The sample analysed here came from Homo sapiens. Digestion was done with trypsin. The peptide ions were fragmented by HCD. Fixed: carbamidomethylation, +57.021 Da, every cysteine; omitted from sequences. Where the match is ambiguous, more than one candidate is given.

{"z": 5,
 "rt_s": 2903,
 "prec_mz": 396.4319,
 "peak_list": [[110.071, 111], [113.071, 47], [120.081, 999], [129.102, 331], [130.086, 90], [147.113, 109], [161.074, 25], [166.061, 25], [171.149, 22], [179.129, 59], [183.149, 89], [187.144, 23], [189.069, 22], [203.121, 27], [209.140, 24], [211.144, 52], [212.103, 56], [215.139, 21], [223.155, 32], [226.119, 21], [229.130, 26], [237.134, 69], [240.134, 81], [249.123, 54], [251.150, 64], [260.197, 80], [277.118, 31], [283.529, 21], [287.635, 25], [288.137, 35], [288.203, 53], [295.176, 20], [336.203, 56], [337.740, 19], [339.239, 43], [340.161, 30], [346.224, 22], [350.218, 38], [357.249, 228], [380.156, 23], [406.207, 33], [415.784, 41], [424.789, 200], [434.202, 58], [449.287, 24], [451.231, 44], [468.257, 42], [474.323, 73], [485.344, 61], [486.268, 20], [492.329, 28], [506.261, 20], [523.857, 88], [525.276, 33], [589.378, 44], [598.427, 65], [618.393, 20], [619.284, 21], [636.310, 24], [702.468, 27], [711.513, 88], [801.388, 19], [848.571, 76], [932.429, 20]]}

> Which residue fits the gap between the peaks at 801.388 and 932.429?
A difference of 131.041 is observed; it matches methionine (M), residue mass 131.040.

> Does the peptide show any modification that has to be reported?
No modification to report.

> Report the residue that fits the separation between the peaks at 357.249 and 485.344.
gap=128.095; residue=lysine (K); residue mass=128.095

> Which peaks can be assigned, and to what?
y1 147.113
y2 260.197
y3 357.249
y3^2 179.129
y4 485.344
y5 598.427
y6 711.513
y7 848.571
y7^2 424.789
y7^3 283.529
y8^2 474.323
y9^2 523.857
y10^2 589.378
b2 277.118
b7 801.388
b8 932.429
y1-H2O 129.102
y1-NH3 130.086
y3-H2O 339.239
a2 249.123
internal GM-CO 161.074
internal PI-CO 183.149
internal GM 189.069
internal VH-CO 209.140
internal PI 211.144
internal PN 212.103
internal HL-CO 223.155
internal VH 237.134
internal HL 251.150
internal GMV 288.137
internal VVH 336.203
internal PNQ 340.161
internal VHL 350.218
internal VVHL 449.287
internal KPNQ 468.257
internal HLLK 492.329
imm(H) 110.071
imm(F) 120.081

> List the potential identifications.
FEKPNQGMVVHLLKPIK
ID confidence: 0.99